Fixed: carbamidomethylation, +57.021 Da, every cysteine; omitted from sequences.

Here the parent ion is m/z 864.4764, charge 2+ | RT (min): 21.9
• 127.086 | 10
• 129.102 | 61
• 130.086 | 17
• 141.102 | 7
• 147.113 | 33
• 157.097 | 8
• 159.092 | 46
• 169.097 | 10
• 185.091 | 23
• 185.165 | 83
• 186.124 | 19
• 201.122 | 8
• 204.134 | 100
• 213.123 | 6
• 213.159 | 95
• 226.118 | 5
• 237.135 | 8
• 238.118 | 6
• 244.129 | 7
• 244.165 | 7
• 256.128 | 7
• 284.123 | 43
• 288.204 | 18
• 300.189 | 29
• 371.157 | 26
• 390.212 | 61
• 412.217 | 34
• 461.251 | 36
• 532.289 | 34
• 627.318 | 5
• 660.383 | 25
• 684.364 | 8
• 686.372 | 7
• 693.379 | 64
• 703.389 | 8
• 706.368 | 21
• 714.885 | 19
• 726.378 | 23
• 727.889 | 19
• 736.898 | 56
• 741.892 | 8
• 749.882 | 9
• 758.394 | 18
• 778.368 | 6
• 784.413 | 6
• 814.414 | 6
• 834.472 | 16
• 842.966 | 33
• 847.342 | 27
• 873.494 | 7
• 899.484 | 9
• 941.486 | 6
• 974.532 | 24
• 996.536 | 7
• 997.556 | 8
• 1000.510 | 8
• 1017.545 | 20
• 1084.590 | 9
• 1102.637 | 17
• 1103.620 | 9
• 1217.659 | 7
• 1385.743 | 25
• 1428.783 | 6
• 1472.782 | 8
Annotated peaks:
| m/z | ion |
|---|---|
| 147.11 | y1 +K |
| 204.13 | y2 +G |
| 390.21 | y3 +W |
| 461.25 | y4 +A |
| 532.29 | y5 +A |
| 660.38 | y6 +K |
| 873.49 | y8 +NV |
| 974.53 | y9 +T |
| 1102.64 | y10 +K |
| 1217.66 | y11 +D |
| 1385.74 | y13 +PA |
| 693.38 | y13(2+) |
| 1472.78 | y14 +S |
| 736.90 | y14(2+) |
| 129.10 | y1-18 |
| 130.09 | y1-17 |
| 186.12 | y2-18 |
| 727.89 | y14-18(2+) |
| 141.10 | internal-PA-28 |
| 157.10 | internal-SP-28 |
| 169.10 | internal-PA |
| 185.09 | internal-SP |
| 201.12 | internal-LS |
| 238.12 | internal-SPA-18 |
| 244.13 | internal-DK |
| 256.13 | internal-SPA |
| 284.12 | internal-PAD |
| 371.16 | internal-SPAD |
| 412.22 | internal-PADK |
| 159.09 | immonium W |
Sequences that fit:
1. (carb)-VLSPADKTNVKAAWGK [0.99]
Mods: carbamylation on the N-terminus
Matched intensity: 60%
Bonds covered: 12 of 15
Protein match: Hemoglobin subunit alpha (HBA1, P69905)
Position in protein: 2-17
Protein's organism: Homo sapiens
Residues the ladder does not order: V1-L2, P4-A5, N9-V10

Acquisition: Organism(s): Homo sapiens. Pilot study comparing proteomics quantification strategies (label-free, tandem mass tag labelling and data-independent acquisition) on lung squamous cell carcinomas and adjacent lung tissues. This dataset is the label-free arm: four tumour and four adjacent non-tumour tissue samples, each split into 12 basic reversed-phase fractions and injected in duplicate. Digest: trypsin. For these spectra the fragmentation method was HCD.